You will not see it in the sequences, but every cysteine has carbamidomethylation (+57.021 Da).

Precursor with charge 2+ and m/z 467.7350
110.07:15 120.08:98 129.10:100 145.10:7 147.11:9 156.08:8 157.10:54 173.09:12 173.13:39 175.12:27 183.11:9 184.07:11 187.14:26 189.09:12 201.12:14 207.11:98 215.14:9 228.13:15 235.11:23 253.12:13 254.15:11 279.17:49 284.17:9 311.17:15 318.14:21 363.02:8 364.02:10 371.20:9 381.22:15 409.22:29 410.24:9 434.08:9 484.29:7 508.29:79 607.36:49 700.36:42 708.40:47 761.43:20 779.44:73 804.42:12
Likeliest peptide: SFSELSHK
How sure: highly likely, 85%
PTMs: none | Molecular formula: C41H63N11O14 | Calculated monoisotopic mass: 933.4556 Da | Precursor mass error: -0.2 ppm | Organism: Phaffia rhodozyma | Precursor neutral mass: 933.455 Da
Fragment assignments: 147.11 -> y1, 284.17 -> y2, 371.20 -> y3, 484.29 -> y4, 700.36 -> y6, 235.11 -> b2, 129.10 -> y1-H2O, 207.11 -> a2, 110.07 -> H immonium, 120.08 -> F immonium

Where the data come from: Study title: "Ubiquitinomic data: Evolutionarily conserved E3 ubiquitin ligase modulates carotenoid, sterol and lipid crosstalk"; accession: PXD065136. The origin of the sample is Phaffia rhodozyma. Proteins were proteolysed with trypsin. Fragmentation by HCD; spectra measured on Q Exactive HF-X.